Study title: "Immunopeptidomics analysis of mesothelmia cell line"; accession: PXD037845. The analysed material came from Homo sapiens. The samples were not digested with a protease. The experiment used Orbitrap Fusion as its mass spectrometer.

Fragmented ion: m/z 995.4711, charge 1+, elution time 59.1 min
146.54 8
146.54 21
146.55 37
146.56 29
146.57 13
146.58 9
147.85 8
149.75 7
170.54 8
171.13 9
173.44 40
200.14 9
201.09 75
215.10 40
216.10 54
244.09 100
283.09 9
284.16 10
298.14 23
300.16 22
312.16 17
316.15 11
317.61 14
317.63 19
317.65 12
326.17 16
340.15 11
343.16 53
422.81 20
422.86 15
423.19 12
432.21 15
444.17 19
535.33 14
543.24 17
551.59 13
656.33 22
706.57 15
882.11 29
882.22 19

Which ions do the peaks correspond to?
340.15 is y3; 201.09 is b2; 300.16 is b3; 543.24 is b5; 656.33 is b6

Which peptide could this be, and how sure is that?
AEVDQITGY, probability 95%

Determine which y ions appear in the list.
y3.

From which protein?
cGMP-specific 3',5'-cyclic phosphodiesterase (PDE5A, O76074), residues 253 to 261.

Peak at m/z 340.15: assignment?
The annotation at m/z 340.15 is y3, which stands for the last 3 residues (TGY), charge 1+.

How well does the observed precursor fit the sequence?
Calculated m/z: 995.4680; error: +3.1 ppm.